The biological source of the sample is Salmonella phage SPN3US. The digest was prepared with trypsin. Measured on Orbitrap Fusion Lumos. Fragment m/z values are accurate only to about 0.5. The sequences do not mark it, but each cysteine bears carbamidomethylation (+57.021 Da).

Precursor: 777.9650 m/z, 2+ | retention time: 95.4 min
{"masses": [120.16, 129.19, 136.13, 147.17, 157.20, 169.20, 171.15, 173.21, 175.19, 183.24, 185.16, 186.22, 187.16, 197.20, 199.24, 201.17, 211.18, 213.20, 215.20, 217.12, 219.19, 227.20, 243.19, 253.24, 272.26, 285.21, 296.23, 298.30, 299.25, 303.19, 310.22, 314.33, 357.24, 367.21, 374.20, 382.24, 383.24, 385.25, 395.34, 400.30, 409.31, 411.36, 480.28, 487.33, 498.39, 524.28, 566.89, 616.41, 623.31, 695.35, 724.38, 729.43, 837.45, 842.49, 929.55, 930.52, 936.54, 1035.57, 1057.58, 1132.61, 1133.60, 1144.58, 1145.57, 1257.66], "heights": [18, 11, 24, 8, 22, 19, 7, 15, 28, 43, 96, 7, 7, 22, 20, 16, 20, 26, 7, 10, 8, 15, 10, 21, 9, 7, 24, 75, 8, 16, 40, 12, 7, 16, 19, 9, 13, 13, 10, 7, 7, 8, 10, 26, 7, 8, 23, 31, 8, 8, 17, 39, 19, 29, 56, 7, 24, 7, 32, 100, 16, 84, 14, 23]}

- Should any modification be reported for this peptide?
  Nope.

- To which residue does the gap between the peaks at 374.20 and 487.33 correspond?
  They sit 113.13 apart, and that matches leucine or isoleucine (L/I) (residue mass 113.08).

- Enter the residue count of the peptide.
  14 amino acid residues.

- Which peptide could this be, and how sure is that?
  IALLSQSLLELAQR, 0.99

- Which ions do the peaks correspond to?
  - y1, 175.19
- y2, 303.19
- y3, 374.20
- y4, 487.33
- y5, 616.41
- y6, 729.43
- y7, 842.49
- y8, 929.55
- y9, 1057.58
- y10, 1144.58
- y11, 1257.66
- b2, 185.16
- b3, 298.30
- b4, 411.36
- b5, 498.39
- y2-H2O, 285.21
- y3-NH3, 357.24
- b5-H2O, 480.28
- b7-H2O, 695.35
- a4, 383.24
- a2 or y1-H2O, 157.20
- y8 13C, 930.52
- y10 13C, 1145.57

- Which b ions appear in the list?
  b2, b3, b4 and b5.

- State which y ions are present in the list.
  y1, y2, y3, y4, y5, y6, y7, y8, y9, y10 and y11.

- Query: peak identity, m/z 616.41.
  m/z 616.41 is identified as y5, representing the last 5 residues (ELAQR), charge 1+.

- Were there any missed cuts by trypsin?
  Missed sites: 0.